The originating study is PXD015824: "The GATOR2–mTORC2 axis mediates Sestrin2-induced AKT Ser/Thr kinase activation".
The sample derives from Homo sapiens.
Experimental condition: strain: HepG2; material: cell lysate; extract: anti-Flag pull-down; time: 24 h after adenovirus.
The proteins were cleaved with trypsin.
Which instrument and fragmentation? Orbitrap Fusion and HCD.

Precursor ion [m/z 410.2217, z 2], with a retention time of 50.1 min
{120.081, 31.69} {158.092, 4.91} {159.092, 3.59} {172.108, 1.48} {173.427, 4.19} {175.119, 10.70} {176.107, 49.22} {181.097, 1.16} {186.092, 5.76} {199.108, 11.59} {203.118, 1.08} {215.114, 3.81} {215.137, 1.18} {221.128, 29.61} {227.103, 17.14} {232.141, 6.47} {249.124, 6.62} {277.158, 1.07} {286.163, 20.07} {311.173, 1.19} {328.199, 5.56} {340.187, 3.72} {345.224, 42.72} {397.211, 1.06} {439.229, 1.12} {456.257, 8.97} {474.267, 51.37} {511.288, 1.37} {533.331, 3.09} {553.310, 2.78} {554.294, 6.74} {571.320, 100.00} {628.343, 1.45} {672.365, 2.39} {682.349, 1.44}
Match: FTPELGR (near certain)
Molecular formula: C37H58N10O11; Calculated mass: 818.4287 Da; Cleavages seen: 6 of 6; From protein: Gem-associated protein 2 (GEMIN2, O14893); Residues: 207-213; Observed mass: 818.429 Da; Termini: one end was not made by the enzyme
Peak assignments:
mz,ion
175.119,y1
232.141,y2
345.224,y3
474.267,y4
571.320,y5
286.163,y5²⁺
672.365,y6
249.124,b2
158.092,y1-NH3
215.114,y2-NH3
328.199,y3-NH3
456.257,y4-H2O
553.310,y5-H2O
554.294,y5-NH3
277.158,y5-H2O²⁺
221.128,a2
181.097,internal TP-H2O
199.108,internal TP
227.103,internal PE
340.187,internal PEL
397.211,internal PELG
120.081,imm F